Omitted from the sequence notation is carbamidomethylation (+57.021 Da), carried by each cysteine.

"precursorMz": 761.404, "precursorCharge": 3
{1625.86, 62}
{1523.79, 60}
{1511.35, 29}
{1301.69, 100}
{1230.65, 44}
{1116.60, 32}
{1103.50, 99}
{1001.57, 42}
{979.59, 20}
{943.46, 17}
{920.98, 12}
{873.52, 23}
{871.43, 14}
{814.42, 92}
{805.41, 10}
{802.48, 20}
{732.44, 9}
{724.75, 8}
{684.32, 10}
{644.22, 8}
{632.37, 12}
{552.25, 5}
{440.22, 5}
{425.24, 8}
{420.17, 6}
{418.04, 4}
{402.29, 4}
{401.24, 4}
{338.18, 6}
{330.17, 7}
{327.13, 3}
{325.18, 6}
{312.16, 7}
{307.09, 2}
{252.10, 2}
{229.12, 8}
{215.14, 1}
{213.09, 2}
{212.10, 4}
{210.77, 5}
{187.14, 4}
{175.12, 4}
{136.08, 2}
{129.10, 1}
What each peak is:
175.12: y1
187.14: int TI-28
212.10: int PN
213.09: int DP
215.14: int TI
229.12: b2
312.16: b3-18
325.18: int PNL
330.17: b3
402.29: y3
425.24: b4-18
440.22: int DPNL
632.37: y5
802.48: y7
873.52: y8
1001.57: y9
1116.60: y10
1230.65: y11
1301.69: y12
1625.86: y15
Likeliest peptide: VETIVDPNLANDQAAVTEKVR
Assignment confidence: 99%
Other candidates: none close
PTMs: none; Monoisotopic mass: 2281.1914 Da; Matched intensity: 48%; Bond coverage: 12 of 20; From protein: Uncharacterized protein (CHLRE_14g630847v5, A8IUU3); Location: 145-165; Taxon: Chlamydomonas reinhardtii; Measured neutral mass: 2281.190 Da

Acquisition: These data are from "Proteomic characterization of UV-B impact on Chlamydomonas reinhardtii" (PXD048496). The sample originates from Chlamydomonas reinhardtii. Sample details: material: cells, membrane-enriched pellet; treatment: control (UV-B blocked); time: 16 h; medium: High Salt Medium. Digestion protease: trypsin. The data come from Q Exactive HF.